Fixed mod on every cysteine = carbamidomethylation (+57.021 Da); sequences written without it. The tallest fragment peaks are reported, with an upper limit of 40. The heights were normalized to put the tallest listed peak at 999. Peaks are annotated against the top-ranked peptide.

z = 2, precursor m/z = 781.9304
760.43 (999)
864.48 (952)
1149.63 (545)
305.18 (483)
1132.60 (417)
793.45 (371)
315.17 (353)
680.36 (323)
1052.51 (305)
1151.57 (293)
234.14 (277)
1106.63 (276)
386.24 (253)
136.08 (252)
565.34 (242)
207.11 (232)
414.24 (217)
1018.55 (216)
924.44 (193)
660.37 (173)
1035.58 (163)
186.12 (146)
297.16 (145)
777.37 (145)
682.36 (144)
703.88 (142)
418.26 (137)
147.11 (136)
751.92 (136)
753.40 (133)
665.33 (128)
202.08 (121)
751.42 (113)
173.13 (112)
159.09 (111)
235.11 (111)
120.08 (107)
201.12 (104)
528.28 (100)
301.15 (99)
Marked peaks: 147.11: y1; 234.14: y2; 305.18: y3; 418.26: y4; 565.34: y5; 680.36: y6; 793.45: y7; 864.48: y8; 1035.58: y9; 1149.63: y10; 201.12: b2; 315.17: b3; 414.24: b4; 528.28: b5; 1018.55: y9-NH3; 1132.60: y10-NH3; 297.16: b3-H2O; 682.36: b6-NH3; 753.40: b7-NH3; 173.13: a2; 386.24: a4; 202.08: SN internal; 301.15: SNV internal; 120.08: immonium F
Peptide call: ISNVNK[Carbamyl]ALDFIASK, 90%
Formula: C69H115N19O22
Monoisotopic mass: 1561.8464 Da
Mass error: -0.1 ppm
Share of listed intensity explained: 62%
Backbone bonds with an ion: 12 of 13
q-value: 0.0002
Protein match: Alpha-actinin-1 (ACTN1, P12814)
Residues: 90-103
Order taken from the database: I1-S2

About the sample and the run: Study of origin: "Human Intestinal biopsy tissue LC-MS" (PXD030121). The sample is from Homo sapiens. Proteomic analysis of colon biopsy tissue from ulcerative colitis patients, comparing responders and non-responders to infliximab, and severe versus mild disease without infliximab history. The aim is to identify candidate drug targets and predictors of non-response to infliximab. Conditions of this sample: material: colon biopsy tissue; clinical group: severe ulcerative colitis; treatment: none (no infliximab history). The digestion used trypsin. Mass spectrometer Orbitrap Exploris 480, fragmentation HCD.